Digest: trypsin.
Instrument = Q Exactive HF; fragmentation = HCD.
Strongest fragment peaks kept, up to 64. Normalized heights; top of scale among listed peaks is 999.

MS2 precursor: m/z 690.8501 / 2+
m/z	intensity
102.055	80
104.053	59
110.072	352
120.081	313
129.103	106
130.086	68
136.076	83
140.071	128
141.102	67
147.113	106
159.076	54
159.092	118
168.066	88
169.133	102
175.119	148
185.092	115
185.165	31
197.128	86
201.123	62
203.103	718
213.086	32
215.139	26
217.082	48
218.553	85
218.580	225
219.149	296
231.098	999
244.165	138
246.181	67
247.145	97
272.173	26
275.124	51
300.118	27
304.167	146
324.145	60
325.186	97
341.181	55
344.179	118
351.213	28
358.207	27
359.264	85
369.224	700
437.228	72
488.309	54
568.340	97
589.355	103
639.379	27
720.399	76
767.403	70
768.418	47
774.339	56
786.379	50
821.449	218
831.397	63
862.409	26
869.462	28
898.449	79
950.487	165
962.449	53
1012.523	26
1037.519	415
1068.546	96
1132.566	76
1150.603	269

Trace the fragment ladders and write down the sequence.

Precursor m/z 690.8501, charge 2+, neutral mass 1379.686 Da.

y ladder from the C-terminus, baseline water + proton = 19.018:
y1 147.113: +128.095 = K
y2 246.181: +99.068 = V
y3 359.264: +113.083 = L/I
y4 488.309: +129.045 = E
y5 589.355: +101.046 = T
y6 720.399: +131.044 = M
y7 821.449: +101.050 = T
y8 950.487: +129.038 = E
y9 1037.519: +87.032 = S
y10 1150.603: +113.084 = L/I
Difference between MH+ and the last y ion: 230.09 = perhaps E + T, or M + V (order unknown)

The b ions, taken from the N-terminus, build up from a proton (1.007):
b2 231.098: +230.091 = perhaps E + T, or M + V (order unknown)
b3 344.179: +113.081 = L/I

So far the sequence reads [230.091]LSETMTELVK, with masses in place of the unread parts. Leu and Ile weigh the same, so both are written L.

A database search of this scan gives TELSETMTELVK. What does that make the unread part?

TE accounts for the 230.091 gap (calc. 230.090).
Total: 1379.685 Da calculated, 1379.686 Da from the precursor.

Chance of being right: 99%
Peak annotations: 102.055 [Imm-E]; 104.053 [Imm-M]; 129.103 [y1-H2O]; 130.086 [y1-NH3]; 147.113 [y1]; 201.123 [internal LS]; 203.103 [a2]; 213.086 [b2-H2O]; 217.082 [internal SE]; 231.098 [b2]; 246.181 [y2]; 344.179 [b3]; 359.264 [y3]; 488.309 [y4]; 589.355 [y5]; 720.399 [y6]; 774.339 [b7-H2O]; 821.449 [y7]; 950.487 [y8]; 1037.519 [y9]; 1150.603 [y10]